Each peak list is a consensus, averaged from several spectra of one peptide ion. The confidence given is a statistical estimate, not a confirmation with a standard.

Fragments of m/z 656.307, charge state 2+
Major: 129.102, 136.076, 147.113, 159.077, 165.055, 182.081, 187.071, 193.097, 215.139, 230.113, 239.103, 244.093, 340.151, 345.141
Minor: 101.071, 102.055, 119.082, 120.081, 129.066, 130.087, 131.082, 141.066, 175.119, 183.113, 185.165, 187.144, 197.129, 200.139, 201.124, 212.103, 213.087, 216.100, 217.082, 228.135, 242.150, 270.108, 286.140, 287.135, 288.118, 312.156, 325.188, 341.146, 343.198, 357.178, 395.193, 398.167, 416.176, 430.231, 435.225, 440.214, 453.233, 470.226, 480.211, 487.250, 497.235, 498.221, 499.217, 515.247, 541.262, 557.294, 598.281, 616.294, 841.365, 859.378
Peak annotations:
mz,ion
182.081,y(1)
239.103,y(2)
136.076,Imm-Y
230.113,internal TQ
187.071,b(2)
159.077,a(2)
345.141,internal TDQ
215.139,internal LT
244.093,internal DQ
340.151,y(3)
101.071,Imm-Q
398.167,b(4)-H2O
515.247,b(5)
288.118,b(3)
270.108,b(3)-H2O
217.082,internal TD
498.221,b(5)-NH3
497.235,b(5)-H2O
216.100,internal DQ-CO
416.176,b(4)
357.178,internal DQL
212.103,internal TQ-H2O
197.129,internal LT-H2O
201.124,internal VT
102.055,Imm-E
242.150,internal QL
343.198,internal QLT
616.294,b(6)
200.139,internal QV-CO
325.188,internal QLT-H2O
487.250,a(5)
598.281,b(6)-H2O
453.233,y(4)
435.225,y(4)-H2O
859.378,b(8)
430.231,internal TQVT
228.135,internal QV
187.144,internal LT-CO
183.113,internal VT-H2O
841.365,b(8)-H2O
499.217,b(5)-NH3 M+1
ID: GETQVTDQLTGY
Confidence in the match: very high, 99%
Mods: none | Elemental formula: C55H86N14O23 | Monoisotopic mass: 1310.5990 Da | Share of listed intensity explained: 74% | Bonds covered: 9 of 11 | Residues the ladder does not order: G1-E2, D7-Q8

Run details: Organism(s): Escherichia coli. Acquired with HCD fragmentation.